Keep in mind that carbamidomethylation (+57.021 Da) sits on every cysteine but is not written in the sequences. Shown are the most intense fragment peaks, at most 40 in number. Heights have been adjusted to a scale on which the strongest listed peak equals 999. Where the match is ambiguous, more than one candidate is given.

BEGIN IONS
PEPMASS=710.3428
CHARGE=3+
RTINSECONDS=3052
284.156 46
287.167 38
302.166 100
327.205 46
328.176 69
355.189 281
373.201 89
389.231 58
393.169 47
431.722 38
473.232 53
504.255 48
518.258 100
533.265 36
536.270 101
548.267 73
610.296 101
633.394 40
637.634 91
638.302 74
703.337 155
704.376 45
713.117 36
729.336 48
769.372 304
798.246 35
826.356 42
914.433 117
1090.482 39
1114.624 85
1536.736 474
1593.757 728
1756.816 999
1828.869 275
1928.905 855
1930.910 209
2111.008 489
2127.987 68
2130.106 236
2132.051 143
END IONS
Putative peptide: SLTAYGPGYIDEETKDLEK
Match confidence: 0.90
Calculated monoisotopic mass: 2128.0212 Da
Precursor mass error: -6.9 ppm
Explained intensity: 60%
Bonds covered: 9 of 18
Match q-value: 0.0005
Precursor neutral mass: 2128.007 Da
Termini: one end was not made by the enzyme
Residues the ladder does not order: S1-L2, P7-Y9, I10-E12, E13-K15, L17-K19
Matched peaks: 284.16 b3-H2O; 302.17 b3; 355.19 b4-H2O; 373.20 b4; 389.23 y3; 431.72 y7++; 504.26 y4; 518.26 b5-H2O; 536.27 b5; 610.30 y10++; 914.43 y16++; 1536.74 y13; 1593.76 y14; 1756.82 y15; 1928.91 y17

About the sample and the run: The proteins were cleaved with trypsin.